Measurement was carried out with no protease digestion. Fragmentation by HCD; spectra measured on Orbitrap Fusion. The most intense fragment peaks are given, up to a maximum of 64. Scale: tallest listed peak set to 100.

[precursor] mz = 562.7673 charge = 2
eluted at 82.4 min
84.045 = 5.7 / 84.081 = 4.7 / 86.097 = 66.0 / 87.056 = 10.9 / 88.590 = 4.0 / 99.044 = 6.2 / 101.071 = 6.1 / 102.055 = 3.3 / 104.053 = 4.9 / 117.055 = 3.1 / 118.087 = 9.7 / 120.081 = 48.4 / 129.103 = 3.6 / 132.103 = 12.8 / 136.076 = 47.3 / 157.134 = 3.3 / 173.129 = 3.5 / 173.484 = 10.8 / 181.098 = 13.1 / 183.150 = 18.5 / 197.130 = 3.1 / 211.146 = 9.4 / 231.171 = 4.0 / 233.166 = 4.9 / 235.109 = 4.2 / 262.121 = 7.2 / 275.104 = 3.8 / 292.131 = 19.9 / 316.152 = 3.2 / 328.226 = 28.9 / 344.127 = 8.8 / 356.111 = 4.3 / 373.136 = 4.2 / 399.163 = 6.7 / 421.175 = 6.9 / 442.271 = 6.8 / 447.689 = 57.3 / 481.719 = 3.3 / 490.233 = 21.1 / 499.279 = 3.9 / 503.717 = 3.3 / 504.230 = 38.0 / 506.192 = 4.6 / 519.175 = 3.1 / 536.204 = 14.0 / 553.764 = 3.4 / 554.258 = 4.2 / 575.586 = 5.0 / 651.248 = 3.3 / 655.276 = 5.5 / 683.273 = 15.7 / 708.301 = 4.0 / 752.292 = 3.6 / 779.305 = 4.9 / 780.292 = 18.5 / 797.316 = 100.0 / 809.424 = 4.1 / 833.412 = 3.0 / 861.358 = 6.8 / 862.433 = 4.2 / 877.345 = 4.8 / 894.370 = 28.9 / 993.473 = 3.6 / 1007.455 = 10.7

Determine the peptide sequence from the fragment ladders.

The neutral mass calculated from the precursor m/z 562.7673 and charge 2+ is 1123.520 Da.

Starting from water plus a proton (19.018), the y series reads from the C-terminus:
y1 118.087: +99.069 = V
y2 231.171: +113.084 = L/I
y3 328.226: +97.055 = P
y4 442.271: +114.045 = N
y? 833.412: +391.141 = residues left unassigned
Delta (MH+ - last y): 291.12 = a gap consistent with Q + Y

b series | from N-terminus | start H+ (1.007):
b2 292.131: +291.124 = a gap consistent with Q + Y
b3 421.175: +129.044 = E
b4 536.204: +115.029 = D
b5 683.273: +147.069 = F
b6 797.316: +114.043 = N
b7 894.370: +97.054 = P
b8 1007.455: +113.085 = L/I
Difference between MH+ less water and the last b ion: 99.06 = V

Together the steps give [291.124]EDFNPLV, with each open stretch written as its mass. Mass does not tell L from I, so L stands for either.

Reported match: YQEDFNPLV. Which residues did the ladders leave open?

YQ weighs 291.122, for the gap of 291.124.
Peptide mass: 1123.519 Da (calculated).

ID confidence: near certain, 99%
Assignments:
118.087 y1
231.171 y2
328.226 y3
442.271 y4
833.412 y7
292.131 b2
421.175 b3
536.204 b4
683.273 b5
797.316 b6
894.370 b7
1007.455 b8
275.104 b2-NH3
519.175 b4-NH3
779.305 b6-H2O
780.292 b6-NH3
877.345 b7-NH3
655.276 a5
553.764 precursor-H2O++
554.258 precursor-NH3++
183.150 int. PL-CO
211.146 int. PL
262.121 int. FN
373.136 int. QED
506.192 int. EDFN
84.045 immonium E-H2O
86.097 immonium L/I
87.056 immonium N
101.071 immonium Q
102.055 immonium E
120.081 immonium F
136.076 immonium Y